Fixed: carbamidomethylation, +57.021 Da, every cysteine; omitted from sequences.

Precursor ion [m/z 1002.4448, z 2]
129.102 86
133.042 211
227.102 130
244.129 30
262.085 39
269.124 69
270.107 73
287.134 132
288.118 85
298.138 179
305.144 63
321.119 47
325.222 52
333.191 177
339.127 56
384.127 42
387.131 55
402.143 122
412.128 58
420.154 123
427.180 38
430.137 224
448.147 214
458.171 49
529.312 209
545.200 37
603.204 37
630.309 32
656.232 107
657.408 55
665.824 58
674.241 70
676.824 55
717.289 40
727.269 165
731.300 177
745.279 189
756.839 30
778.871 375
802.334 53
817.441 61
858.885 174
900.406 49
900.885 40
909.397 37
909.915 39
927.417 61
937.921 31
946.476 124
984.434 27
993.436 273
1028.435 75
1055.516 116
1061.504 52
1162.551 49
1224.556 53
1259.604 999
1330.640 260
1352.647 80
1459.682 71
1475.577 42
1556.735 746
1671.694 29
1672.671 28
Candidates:
- EGTCPEAPTDECKPVKW [0.99]
Mods: only the fixed ones
Elemental formula: C85H130N22O30S2
Monoisotopic mass: 2002.8765 Da
Error: -0.7 ppm
Share of listed intensity explained: 81%
Taxon: Homo sapiens
Measured neutral mass: 2002.875 Da
Ions assigned: 133.042 [immonium C(cam)]; 227.102 [internal PE]; 262.085 [internal TC]; 270.107 [b3-18]; 288.118 [b3]; 298.138 [internal PEA]; 325.222 [internal KPV]; 333.191 [y2]; 387.131 [internal CPE]; 420.154 [a4]; 430.137 [b4-18]; 448.147 [b4]; 458.171 [internal CPEA]; 529.312 [y4]; 545.200 [b5]; 603.204 [internal PTDEC]; 630.309 [y10^2+]; 656.232 [b6-18]; 657.408 [y5]; 665.824 [y11^2+]; 674.241 [b6]; 717.289 [a7]; 727.269 [b7-18]; 731.300 [internal PTDECK]; 745.279 [b7]; 778.871 [y13^2+]; 817.441 [y6]; 858.885 [y14^2+]; 900.406 [b16^2+]; 937.921 [y16^2+]; 946.476 [y7]; 993.436 [parent-18^2+]; 1061.504 [y8]; 1162.551 [y9]; 1259.604 [y10]; 1330.640 [y11]; 1459.682 [y12]; 1475.577 [b13]; 1556.735 [y13]; 1671.694 [b15]

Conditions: The sample is from Homo sapiens. Fragmentation by HCD.